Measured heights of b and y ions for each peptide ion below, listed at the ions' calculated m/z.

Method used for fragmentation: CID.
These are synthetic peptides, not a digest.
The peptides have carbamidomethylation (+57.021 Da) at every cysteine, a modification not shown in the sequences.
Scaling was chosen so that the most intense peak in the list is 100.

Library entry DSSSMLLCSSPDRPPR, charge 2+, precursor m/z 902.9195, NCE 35
369.224  13 <y3>
377.130  1 <b4>
456.238  1 <y8²⁺>
508.171  5 <b5>
525.326  34 <y4>
592.796  3 <y10²⁺>
621.255  3 <b6>
640.353  3 <y5>
649.338  2 <y11²⁺>
714.858  4 <y12²⁺>
718.811  1 <b13²⁺>
734.339  5 <b7>
737.405  3 <y6>
758.374  2 <y13²⁺>
767.337  2 <b14²⁺>
801.890  5 <y14²⁺>
824.437  4 <y7>
845.406  100 <y15²⁺>
894.370  23 <b8>
981.402  2 <b9>
1068.434  3 <b10>
1071.500  2 <y9>
1184.584  1 <y10>
1280.513  7 <b12>
1436.615  12 <b13>

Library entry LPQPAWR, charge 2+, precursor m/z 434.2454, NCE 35
175.119  6 <y1>
211.144  7 <b2>
329.177  3 <y5²⁺>
339.203  9 <b3>
361.198  7 <y2>
377.703  100 <y6²⁺>
529.288  70 <y4>
657.347  32 <y5>
693.372  2 <b6>
754.399  4 <y6>

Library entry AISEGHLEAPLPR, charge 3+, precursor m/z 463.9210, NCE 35
185.128  6 <b2>
241.658  2 <y4²⁺>
454.727  2 <b9²⁺>
458.225  5 <b5>
482.309  3 <y4>
495.280  3 <y9²⁺>
559.801  1 <y10²⁺>
603.317  100 <y11²⁺>

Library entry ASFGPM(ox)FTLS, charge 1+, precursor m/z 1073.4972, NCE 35
460.219  2 <b5>
607.254  8 <b6>
614.285  4 <y5>
711.338  23 <y6>
754.323  25 <b7>
768.360  26 <y7>
855.371  28 <b8>
915.428  66 <y8>
968.455  100 <b9>
1002.460  6 <y9>

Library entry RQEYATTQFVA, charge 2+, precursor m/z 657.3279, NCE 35
336.192  2 <y3>
414.210  2 <b3>
464.250  2 <y4>
489.736  3 <b8²⁺>
563.270  52 <b9²⁺>
565.298  5 <y5>
577.273  7 <b4>
612.804  100 <b10²⁺>
648.310  19 <b5>
737.383  2 <y7>
749.358  6 <b6>
850.405  3 <b7>
978.464  10 <b8>
1125.532  14 <b9>

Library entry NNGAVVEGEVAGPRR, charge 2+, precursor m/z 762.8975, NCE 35
229.093  11 <b2>
286.115  21 <b3>
357.152  21 <b4>
421.236  37 <y8²⁺>
428.273  5 <y3>
456.220  11 <b5>
485.294  16 <y4>
535.291  11 <y10²⁺>
556.331  16 <y5>
584.825  11 <y11²⁺>
620.344  11 <y12²⁺>
648.855  58 <y13²⁺>
655.400  42 <y6>
684.331  11 <b7>
705.876  26 <y14²⁺>
741.353  58 <b8>
841.464  100 <y8>
970.506  16 <y9>
1069.575  16 <y10>
1168.643  5 <y11>
1350.676  26 <b14>

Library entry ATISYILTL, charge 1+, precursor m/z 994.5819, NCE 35
346.234  13 <y3>
459.318  15 <y4>
536.271  11 <b5>
622.381  7 <y5>
649.356  57 <b6>
709.413  17 <y6>
762.440  52 <b7>
822.497  6 <y7>
863.487  100 <b8>

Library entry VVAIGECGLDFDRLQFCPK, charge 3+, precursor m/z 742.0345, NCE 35
270.181  7 <b3>
383.265  6 <b4>
440.287  1 <b5>
474.758  1 <y7²⁺>
551.265  1 <y4>
569.329  2 <b6>
605.805  2 <y9²⁺>
663.319  3 <y10²⁺>
716.848  1 <b13²⁺>
719.861  2 <y11²⁺>
729.360  2 <b7>
828.387  9 <y13²⁺>
892.908  11 <y14²⁺>
899.466  2 <b9>
921.419  94 <y15²⁺>
977.961  30 <y16²⁺>
1013.480  100 <y17²⁺>
1014.492  55 <b10>
1063.535  3 <y8>

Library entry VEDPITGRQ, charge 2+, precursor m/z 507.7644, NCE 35
147.076  2 <y1>
229.118  49 <b2>
231.127  4 <y4²⁺>
303.178  2 <y2>
336.195  10 <y6²⁺>
344.145  55 <b3>
360.199  47 <y3>
393.709  75 <y7²⁺>
434.730  6 <b8²⁺>
441.198  43 <b4>
458.230  37 <y8²⁺>
461.247  27 <y4>
554.282  14 <b5>
574.331  8 <y5>
655.330  14 <b6>
671.383  100 <y6>
712.351  2 <b7>
786.410  94 <y7>
868.452  12 <b8>
915.453  4 <y8>